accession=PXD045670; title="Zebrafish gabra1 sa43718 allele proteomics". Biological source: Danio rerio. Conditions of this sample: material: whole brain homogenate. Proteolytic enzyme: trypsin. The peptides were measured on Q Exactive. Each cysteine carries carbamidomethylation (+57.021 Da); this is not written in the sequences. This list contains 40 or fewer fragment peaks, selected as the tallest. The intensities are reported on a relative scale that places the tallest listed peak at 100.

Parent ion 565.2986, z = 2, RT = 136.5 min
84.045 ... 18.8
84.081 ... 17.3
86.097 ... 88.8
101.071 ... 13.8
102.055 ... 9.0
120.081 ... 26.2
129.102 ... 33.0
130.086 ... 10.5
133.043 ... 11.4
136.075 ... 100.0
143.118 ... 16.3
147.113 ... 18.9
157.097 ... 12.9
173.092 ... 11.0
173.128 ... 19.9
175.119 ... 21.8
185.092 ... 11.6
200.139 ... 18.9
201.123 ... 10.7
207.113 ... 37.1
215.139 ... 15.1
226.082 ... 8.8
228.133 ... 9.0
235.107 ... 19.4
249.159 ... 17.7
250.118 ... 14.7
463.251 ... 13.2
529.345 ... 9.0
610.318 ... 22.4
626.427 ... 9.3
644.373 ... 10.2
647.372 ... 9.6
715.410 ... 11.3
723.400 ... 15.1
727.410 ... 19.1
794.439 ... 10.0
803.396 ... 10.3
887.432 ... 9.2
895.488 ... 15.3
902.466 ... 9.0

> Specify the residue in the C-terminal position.
Lysine, K.

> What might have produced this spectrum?
YATALFSAASK
Est. probability: 99%

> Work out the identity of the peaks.
84.081: imm. K-NH3
86.097: imm. L/I
120.081: imm. F
129.102: y1-H2O
130.086: y1-NH3
136.075: imm. Y
147.113: y1
173.092: int. AT
207.113: a2
235.107: b2
463.251: y5
610.318: y6
723.400: y7
794.439: y8
895.488: y9

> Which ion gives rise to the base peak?
It is imm. Y at m/z 136.075: the immonium ion of tyrosine.

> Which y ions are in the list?
y1, y5, y6, y7, y8 and y9.

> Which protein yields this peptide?
ATP synthase peripheral stalk subunit OSCP, mitochondrial (atp5po, Q6DRD1), residues 38 to 48.